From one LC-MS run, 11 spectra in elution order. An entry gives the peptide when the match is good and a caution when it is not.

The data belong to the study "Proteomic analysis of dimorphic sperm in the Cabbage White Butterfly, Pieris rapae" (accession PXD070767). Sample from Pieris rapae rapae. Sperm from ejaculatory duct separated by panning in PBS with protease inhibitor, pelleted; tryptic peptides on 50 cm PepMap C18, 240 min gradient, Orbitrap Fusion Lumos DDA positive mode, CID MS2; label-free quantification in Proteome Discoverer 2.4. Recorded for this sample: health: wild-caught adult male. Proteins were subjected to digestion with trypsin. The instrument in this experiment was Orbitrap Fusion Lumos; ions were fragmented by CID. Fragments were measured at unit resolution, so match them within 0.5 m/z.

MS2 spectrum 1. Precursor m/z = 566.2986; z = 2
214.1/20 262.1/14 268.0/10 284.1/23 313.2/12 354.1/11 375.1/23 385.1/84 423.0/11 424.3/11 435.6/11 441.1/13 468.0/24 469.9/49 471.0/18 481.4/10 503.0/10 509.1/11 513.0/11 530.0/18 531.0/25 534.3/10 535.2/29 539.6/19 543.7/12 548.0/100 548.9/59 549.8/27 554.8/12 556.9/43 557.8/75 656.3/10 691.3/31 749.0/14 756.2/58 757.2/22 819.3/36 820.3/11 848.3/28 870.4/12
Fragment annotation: -
Proposed peptide: none found

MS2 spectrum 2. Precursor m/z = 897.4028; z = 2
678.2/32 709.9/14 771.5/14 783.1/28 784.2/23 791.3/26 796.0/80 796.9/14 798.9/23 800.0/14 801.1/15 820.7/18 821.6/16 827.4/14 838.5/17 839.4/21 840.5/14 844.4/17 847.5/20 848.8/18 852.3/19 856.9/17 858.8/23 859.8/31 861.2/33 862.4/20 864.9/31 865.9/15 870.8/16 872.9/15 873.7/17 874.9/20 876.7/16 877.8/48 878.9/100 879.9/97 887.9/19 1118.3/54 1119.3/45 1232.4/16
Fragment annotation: 678.2 [y5], 791.3 [y6], 1118.3 [y9], 1232.4 [y10], 709.9 [y12^2], 887.9 [p-H2O^2], 1119.3 [y9 M+1]
Proposed peptide: TC[+57.0215]LDANPTELNQTC[+57.0215]R isolated at M+1 (prob. 0.70) or other (prob. 0.30)

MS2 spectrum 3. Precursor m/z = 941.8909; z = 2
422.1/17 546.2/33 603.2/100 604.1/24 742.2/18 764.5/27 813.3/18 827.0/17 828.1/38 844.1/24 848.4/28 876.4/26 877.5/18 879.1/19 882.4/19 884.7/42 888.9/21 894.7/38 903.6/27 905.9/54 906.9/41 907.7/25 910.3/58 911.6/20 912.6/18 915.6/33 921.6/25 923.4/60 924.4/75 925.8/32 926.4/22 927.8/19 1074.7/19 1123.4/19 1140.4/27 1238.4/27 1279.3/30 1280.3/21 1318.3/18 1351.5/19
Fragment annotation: 546.2 [y4], 603.2 [y5], 876.4 [y7], 1123.4 [y9], 1238.4 [y10], 1351.5 [y11], 813.3 [y13^2], 1279.3 [b10], 742.2 [b6-NH3], 604.1 [y5 M+1], 877.5 [y7 M+1], 1280.3 [b10 M+1]
Proposed peptide: EQC[+57.0215]ILDSC[+57.0215]C[+57.0215]IGPNC[+57.0215]R isolated at M+1 (prob. 0.99)
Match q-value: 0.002 | Order not shown by the fragments: E1-Q2, C3-I4, S7-C8, C9-I10, P12-R15

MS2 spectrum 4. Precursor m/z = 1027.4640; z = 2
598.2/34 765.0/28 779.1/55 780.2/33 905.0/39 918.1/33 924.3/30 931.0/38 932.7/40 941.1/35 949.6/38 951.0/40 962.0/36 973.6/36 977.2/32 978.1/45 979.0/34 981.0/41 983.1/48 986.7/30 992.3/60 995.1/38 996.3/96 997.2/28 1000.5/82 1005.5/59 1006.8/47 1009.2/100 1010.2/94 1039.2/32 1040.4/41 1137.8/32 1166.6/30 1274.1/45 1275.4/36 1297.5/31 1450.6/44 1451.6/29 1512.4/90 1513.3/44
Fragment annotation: 779.1 [y6], 1039.2 [y8], 1297.5 [y10], 1512.4 [y12], 780.2 [y6 M+1], 1513.3 [y12 M+1]
Proposed peptide: EANILSQEEFIC[+57.0215]EEGER isolated at M+1 (prob. 0.45) or other (prob. 0.55)

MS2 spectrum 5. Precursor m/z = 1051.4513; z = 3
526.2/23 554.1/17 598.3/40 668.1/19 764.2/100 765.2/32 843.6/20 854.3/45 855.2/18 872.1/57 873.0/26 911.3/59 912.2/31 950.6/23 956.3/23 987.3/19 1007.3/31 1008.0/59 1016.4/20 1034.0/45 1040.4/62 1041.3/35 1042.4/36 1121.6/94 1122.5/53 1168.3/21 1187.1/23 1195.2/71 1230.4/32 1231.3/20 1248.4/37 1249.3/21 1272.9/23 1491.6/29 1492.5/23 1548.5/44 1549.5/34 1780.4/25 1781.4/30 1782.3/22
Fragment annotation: 764.2 [y6], 911.3 [y7], 1040.4 [y8], 1016.4 [y16^2], 1491.6 [y24^2], 950.6 [b15^2], 1007.3 [b16^2], 1195.2 [b19^2], 554.1 [a5], 956.3 [a8 or y23-H2O^3], 1121.6 [b18^2 or b9], 765.2 [y6 M+1], 912.2 [y7 M+1], 1041.3 [y8 M+1]
Proposed peptide: [+57.0215]-IPENALEC[+57.0215]HEYIEDENVEFPTC[+57.0215]C[+57.0215]AR (prob. 0.30) or other (prob. 0.70)

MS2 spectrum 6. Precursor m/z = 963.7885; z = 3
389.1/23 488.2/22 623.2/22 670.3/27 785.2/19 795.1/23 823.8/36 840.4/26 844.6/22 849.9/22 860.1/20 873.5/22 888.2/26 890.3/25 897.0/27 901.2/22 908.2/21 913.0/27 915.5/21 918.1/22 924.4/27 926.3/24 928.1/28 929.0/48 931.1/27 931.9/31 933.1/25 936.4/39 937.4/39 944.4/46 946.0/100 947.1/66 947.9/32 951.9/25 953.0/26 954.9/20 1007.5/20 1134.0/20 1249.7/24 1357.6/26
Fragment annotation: -
Proposed peptide: unidentified

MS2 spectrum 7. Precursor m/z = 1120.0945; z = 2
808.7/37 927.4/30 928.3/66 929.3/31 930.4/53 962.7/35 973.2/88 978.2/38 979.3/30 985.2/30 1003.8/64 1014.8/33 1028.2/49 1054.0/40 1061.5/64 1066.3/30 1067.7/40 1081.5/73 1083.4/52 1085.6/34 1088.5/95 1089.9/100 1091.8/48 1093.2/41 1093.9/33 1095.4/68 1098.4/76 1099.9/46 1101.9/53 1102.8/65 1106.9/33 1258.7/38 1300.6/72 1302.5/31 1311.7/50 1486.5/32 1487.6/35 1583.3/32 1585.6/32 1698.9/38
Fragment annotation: 928.3 [y9], 1300.6 [y12], 1486.5 [y14], 1585.6 [y15], 1698.9 [y16], 1311.7 [b12], 929.3 [y9 M+1], 1487.6 [y14 M+1]
Proposed peptide: [+57.0215]-SSPLVIVSVDEQPQDVTALGK (prob. 0.35) or other (prob. 0.65)

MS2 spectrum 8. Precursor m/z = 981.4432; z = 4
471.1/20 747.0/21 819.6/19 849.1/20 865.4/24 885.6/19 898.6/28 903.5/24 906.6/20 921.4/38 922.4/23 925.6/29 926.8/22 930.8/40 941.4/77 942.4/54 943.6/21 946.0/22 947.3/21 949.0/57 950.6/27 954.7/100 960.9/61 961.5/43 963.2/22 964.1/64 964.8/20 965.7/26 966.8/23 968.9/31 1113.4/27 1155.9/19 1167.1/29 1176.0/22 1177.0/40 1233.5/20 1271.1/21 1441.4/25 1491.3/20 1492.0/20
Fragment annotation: 941.4 [y9], 1271.1 [y24^2], 954.7 [b19^2], 960.9 [b28^3], 1491.3 [b29^2], 1176.0 [b35^3], 1113.4 [y11 or b22^2], 942.4 [y9 M+1]
Proposed peptide: DAC[+57.0215]QGDSGGPAVHEDKLLGMVSFGYGC[+57.0215]ATPGSFGVYSK isolated at M+1 (prob. 0.90)
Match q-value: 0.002 | Order not shown by the fragments: D1-E14, D15-G19, M20-A28, P30-V35, Y36-K38

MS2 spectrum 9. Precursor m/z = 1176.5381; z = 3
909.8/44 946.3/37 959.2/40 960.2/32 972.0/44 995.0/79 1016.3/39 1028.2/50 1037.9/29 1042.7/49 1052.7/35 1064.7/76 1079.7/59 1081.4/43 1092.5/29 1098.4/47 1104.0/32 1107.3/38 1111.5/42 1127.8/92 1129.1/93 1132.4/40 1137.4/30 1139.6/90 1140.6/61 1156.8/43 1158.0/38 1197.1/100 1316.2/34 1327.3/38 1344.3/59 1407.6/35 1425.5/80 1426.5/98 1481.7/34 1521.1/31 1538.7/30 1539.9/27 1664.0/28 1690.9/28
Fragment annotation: 1111.5 [y10], 1425.5 [y13], 1538.7 [y14], 959.2 [b8], 1016.3 [b9], 909.8 [b17^2], 1127.8 [b22^2], 1539.9 [y14 M+1]
Proposed peptide: AGFEYYDLGPGSDTC[+57.0215]IAAVIPGC[+57.0215]GASDLTC[+57.0215]LFK isolated at M+2 (prob. 0.60) or other (prob. 0.40)

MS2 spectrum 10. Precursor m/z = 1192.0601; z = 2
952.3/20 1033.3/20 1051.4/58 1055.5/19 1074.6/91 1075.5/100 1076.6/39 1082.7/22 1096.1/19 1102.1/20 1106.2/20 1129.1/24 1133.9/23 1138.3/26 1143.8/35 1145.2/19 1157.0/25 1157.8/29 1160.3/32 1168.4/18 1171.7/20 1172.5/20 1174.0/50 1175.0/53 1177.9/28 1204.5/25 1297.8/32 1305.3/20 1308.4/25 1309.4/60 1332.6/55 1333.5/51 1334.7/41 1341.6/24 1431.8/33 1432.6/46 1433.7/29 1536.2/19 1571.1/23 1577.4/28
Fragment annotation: 1074.6 [y9], 1332.6 [y11], 1431.8 [y12], 1055.5 [y17^2], 952.3 [b8], 1051.4 [b9], 1309.4 [b11], 1033.3 [b9-H2O], 1333.5 [y11 M+1]
Proposed peptide: TGDYWN[+0.9840]DVVEEPVNTDLFLR (prob. 0.50) or other (prob. 0.50)

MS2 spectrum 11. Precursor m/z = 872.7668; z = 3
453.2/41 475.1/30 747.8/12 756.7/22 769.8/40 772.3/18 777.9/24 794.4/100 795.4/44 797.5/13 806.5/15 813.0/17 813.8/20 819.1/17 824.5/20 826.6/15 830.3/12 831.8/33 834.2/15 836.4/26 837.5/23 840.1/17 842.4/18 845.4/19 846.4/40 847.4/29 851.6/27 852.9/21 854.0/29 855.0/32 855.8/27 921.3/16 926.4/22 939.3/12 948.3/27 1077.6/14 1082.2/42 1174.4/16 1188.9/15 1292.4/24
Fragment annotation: 794.4 [y8], 769.8 [y15^2], 948.3 [b8], 1077.6 [b9], 1174.4 [b10], 772.3 [b14^2], 846.4 [b15^2], 795.4 [y8 M+1]
Proposed peptide: NWNPMTGFEPALQGFMPAPVAALR isolated at M+1 (prob. 0.60) or other (prob. 0.40)